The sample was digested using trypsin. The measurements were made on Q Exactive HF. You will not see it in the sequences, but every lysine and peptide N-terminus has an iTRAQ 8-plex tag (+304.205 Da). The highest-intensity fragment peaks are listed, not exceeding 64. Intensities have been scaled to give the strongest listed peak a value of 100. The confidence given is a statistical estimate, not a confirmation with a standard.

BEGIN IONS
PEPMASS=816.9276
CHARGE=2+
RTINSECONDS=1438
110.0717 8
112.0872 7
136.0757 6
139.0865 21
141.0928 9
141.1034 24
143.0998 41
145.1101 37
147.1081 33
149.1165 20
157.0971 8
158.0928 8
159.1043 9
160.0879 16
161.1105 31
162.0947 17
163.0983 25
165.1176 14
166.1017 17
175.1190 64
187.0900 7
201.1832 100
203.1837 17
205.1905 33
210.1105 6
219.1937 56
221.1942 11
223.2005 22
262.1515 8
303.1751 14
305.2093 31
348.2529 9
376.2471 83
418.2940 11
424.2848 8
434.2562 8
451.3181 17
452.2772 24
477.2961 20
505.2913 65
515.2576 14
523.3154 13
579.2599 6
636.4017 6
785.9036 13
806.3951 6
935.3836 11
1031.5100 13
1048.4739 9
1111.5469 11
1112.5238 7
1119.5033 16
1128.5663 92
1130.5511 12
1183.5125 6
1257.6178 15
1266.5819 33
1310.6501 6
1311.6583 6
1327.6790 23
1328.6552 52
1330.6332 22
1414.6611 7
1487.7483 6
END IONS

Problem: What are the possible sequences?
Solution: AEPPQAMNALMR
Confidence: 0.99
Next best: none

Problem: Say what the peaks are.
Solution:
- 112.09: R-NH3 immonium
- 158.09: y1-NH3
- 175.12: y1
- 305.21: cleaved tag
- 348.25: a1
- 376.25: b1
- 477.30: a2
- 505.29: b2
- 806.40: y7
- 1031.51: y9
- 1111.55: y10-NH3
- 1128.57: y10
- 1257.62: y11
- 1310.65: b10-NH3
- 1311.66: b10-NH3 isotope
- 1327.68: b10

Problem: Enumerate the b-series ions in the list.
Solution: b1, b2 and b10.

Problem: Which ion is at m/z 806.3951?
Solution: m/z 806.3951 is assigned as y7, that is, the last 7 residues (AMNALMR), charge 1+.

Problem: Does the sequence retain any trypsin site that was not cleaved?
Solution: None.